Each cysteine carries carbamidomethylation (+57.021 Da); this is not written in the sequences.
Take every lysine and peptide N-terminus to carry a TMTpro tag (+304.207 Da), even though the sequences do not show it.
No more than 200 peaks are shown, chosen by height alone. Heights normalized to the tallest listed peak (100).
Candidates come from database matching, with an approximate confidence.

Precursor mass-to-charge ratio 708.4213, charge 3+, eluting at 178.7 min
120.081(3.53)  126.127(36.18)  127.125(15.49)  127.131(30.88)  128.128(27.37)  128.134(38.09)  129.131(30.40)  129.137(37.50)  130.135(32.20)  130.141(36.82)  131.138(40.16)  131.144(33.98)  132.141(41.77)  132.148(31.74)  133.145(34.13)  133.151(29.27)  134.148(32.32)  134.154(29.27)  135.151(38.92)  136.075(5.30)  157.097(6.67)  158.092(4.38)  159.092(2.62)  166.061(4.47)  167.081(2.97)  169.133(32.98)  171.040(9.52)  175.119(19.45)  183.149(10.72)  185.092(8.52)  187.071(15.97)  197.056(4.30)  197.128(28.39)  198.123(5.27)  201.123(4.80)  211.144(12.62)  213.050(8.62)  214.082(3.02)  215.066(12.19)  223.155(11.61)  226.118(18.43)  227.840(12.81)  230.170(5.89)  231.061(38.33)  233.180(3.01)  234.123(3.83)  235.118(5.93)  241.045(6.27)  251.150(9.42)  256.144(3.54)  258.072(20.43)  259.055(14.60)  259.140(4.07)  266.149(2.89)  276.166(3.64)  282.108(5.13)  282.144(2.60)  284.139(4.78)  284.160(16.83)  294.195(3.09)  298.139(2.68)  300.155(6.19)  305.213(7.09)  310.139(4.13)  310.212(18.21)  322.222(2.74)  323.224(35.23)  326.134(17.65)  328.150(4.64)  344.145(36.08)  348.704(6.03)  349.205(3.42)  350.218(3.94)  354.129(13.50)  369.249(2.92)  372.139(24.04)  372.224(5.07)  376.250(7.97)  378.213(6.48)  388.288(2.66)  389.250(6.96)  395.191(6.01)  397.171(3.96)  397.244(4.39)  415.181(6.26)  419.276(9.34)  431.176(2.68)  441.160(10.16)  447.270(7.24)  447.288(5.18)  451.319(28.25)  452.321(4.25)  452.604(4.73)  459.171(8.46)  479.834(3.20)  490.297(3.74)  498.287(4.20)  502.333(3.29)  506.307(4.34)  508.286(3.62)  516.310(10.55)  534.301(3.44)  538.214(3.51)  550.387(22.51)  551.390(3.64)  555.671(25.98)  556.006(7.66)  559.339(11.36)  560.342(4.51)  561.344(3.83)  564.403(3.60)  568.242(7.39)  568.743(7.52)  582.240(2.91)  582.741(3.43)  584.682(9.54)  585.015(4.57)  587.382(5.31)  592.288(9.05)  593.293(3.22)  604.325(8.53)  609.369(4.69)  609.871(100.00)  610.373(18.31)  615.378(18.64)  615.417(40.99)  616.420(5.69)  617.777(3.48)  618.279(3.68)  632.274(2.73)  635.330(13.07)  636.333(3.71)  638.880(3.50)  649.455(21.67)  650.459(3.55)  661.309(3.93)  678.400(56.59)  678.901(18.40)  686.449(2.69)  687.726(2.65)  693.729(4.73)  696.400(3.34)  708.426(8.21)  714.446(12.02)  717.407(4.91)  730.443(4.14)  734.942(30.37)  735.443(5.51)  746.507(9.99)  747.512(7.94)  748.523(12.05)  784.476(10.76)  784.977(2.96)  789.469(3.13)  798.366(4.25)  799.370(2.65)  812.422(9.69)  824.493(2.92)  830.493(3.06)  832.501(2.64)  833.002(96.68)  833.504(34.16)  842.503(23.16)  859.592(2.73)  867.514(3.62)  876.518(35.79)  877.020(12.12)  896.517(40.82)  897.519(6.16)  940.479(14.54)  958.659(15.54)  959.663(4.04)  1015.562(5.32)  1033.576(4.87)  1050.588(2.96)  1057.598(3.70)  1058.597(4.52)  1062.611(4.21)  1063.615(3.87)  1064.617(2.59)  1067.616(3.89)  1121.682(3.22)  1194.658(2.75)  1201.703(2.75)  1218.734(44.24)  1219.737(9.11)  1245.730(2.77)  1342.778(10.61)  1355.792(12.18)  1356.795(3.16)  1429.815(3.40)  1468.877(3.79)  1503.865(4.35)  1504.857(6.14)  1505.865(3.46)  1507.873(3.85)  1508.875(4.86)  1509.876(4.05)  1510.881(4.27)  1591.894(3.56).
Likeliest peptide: AAS[+79.9663]VVQPQPLVVVK
Assignment confidence: fairly high, 90%
Alternative assignments: none close
Mods: phosphorylation on S3
Chemical formula: C82[13C]14H166N19[15N]4O27P
Monoisotopic mass: 2122.2412 Da
Precursor mass error: +0.4 ppm
Share of listed intensity explained: 34%
Backbone bonds with an ion: 9 of 13
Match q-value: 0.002
Order not fixed by the main ion series: S3-V5, P7-Q8, P9-L10
Peak labels: reporter (132.141), reporter (131.138), reporter (135.151), reporter (128.134), reporter (129.137), reporter (130.141), reporter (126.127), reporter (133.145), reporter (131.144), reporter (134.148), reporter (130.135), reporter (132.148), reporter (127.131), reporter (129.131), reporter (133.151), reporter (134.154), y1 (451.319), reporter (128.128), b6-H3PO4 (842.503), y2 (550.387), y3 (649.455), b4-H3PO4 (615.378), y6 (958.659), reporter (127.125), b6 (940.479), y4 (748.523), b5-H3PO4 (714.446), b3-H3PO4 (516.310), b5 (812.422), b1 (376.250), intact tag (305.213), b2 (447.288), y1 13C (452.321), y6 13C (959.663), b8-H3PO4 (1067.616), y2 13C (551.390), y3 13C (650.459), y6²⁺ (479.834)

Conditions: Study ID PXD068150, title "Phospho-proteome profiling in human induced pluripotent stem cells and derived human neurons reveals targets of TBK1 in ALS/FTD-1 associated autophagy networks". Derived from Homo sapiens. Sample details: method: TMTpro 18-plex, Orbitrap HCD MS2. Digestion enzyme: trypsin. For these spectra the fragmentation method was HCD.